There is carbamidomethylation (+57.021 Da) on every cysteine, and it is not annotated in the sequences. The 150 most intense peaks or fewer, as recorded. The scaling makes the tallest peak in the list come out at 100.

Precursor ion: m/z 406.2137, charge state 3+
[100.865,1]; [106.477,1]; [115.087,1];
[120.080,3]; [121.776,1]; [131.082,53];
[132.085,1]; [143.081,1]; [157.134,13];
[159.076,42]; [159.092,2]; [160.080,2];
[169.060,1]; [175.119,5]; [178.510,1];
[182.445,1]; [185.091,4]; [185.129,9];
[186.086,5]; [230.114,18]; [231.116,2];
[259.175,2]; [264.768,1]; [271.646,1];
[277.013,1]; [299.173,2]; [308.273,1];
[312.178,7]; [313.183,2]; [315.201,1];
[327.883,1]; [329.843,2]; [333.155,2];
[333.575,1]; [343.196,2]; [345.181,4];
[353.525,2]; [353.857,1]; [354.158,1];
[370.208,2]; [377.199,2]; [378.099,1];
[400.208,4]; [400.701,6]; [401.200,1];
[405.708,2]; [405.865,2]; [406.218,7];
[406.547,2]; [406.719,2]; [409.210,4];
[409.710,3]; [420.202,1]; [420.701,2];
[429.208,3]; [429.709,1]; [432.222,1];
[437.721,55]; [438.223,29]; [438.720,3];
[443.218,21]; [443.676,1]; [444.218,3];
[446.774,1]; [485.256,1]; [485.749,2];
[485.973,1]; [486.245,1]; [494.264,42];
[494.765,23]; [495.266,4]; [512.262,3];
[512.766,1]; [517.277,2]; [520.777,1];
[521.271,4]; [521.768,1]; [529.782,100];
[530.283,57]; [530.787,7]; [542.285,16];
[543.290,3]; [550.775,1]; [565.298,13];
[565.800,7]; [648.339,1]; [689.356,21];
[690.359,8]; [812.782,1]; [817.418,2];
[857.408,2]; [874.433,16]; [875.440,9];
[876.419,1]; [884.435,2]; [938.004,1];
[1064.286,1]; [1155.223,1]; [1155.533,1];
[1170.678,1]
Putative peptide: SAALGQFVMHR
Match probability: 99%
Precursor error: +0.8 ppm | Matched intensity: 91% | Bonds covered: 10 of 10 | Measured neutral mass: 1215.619 Da
Peak identities:
mz,ion
115.087,AA-CO internal
120.080,immonium F
131.082,a2
132.085,a2 M+1
143.081,AA internal
157.134,AL-CO internal
159.076,b2
160.080,b2 M+1
175.119,y1
185.129,AL internal
186.086,GQ internal
230.114,b3
231.116,VM internal
271.646,y4²⁺
299.173,LGQ internal
312.178,y2
313.183,y2 M+1
315.201,a4
329.843,y8³⁺
333.155,GQF internal
343.196,b4
345.181,y5²⁺
353.525,y9³⁺
353.857,y9³⁺ M+1
370.208,ALGQ internal
400.208,prec-H2O³⁺
400.701,y6-NH3²⁺
401.200,y6-NH3²⁺ M+1
409.210,y6²⁺
409.710,y6²⁺ M+1
429.208,y7-NH3²⁺
429.709,y7-NH3²⁺ M+1
432.222,GQFV internal
437.721,y7²⁺
438.223,y7²⁺ M+1
438.720,y7²⁺ M+2
443.218,y3
444.218,y3 M+1
485.749,y8-NH3²⁺
494.264,y8²⁺
494.765,y8²⁺ M+1
495.266,y8²⁺ M+2
521.271,y9-NH3²⁺
521.768,y9-NH3²⁺ M+1
529.782,y9²⁺
530.283,y9²⁺ M+1
530.787,y9²⁺ M+2
542.285,y4
543.290,y4 M+1
565.298,y10²⁺
565.800,y10²⁺ M+1
689.356,y5
690.359,y5 M+1
817.418,y6
857.408,y7-NH3
874.433,y7
875.440,y7 M+1

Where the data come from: Sample conditions: run type: standard. Fragmentation by HCD. The sample consists of synthetic peptides.